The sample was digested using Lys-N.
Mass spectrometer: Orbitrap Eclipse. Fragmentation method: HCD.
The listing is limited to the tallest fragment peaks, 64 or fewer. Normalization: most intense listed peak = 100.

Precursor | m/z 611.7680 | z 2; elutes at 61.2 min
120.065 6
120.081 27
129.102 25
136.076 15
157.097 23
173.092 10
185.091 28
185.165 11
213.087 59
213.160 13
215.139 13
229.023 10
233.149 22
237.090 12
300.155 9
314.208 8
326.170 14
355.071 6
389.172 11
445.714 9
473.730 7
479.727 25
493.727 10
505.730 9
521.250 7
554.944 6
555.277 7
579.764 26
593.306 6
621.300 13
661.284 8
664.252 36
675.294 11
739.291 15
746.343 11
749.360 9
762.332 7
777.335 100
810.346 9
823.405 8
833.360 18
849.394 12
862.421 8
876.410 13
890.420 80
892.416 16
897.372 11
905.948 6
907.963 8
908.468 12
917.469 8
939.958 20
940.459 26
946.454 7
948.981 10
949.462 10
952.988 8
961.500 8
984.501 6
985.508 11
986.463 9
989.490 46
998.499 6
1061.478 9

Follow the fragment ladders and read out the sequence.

Precursor neutral mass is 1221.521 Da (m/z 611.7680, charge state 2+).

y ladder (C-terminus first), start = water + proton (19.018):
y2 237.090: +218.072 = a gap that fits A + M(+15.99), or M + S (order open)
y ion 739.291: +502.201 = a gap of unknown composition
y ion 810.346: +71.055 = A
y ion 897.372: +87.026 = S
Final y -> MH+: 325.16 = a gap of unknown composition

b ions in order from the N-terminus, measured from a proton (1.007):
b2 213.087: +212.080 = a gap that fits D + P (order open)
b3 326.170: +113.083 = L/I
b ion 621.300: +295.130 = a gap of unknown composition
b ion 849.394: +228.094 = a gap that fits D + L/I, or E + V, or M + P, or N + N (order open)
b ion 986.463: +137.069 = H
From the final b ion to the whole peptide (MH+ minus water): 218.06 = a gap that fits A + M(+15.99), or M + S (order open)

Across the two ladders, b 621.300 to the complement of y 739.291: 137.05 = H

Together the steps give {212.080}LSAH{228.094}H{218.072}, with each open stretch written as its mass. I and L are not distinguished.

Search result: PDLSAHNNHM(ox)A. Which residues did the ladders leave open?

Gap 212.080 -> PD (212.080)
Gap 228.094 -> NN (228.086)
Gap 218.072 -> M(ox)A (218.073)
Its calculated mass is 1221.520 Da, and the precursor gives 1221.521.

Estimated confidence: secure
Annotated peaks: y2-CH4SO = 173.092, a2 = 185.091, b2 = 213.087, y2 = 237.090, b3 = 326.170, y9-CH4SO++ = 473.730, b9++ = 493.727, y9++ = 505.730, a6 = 593.306, b6 = 621.300, y6-CH4SO = 675.294, y6 = 739.291, y7 = 810.346, b8 = 849.394, y8 = 897.372, y9-CH4SO = 946.454, b9 = 986.463, y10-CH4SO = 1061.478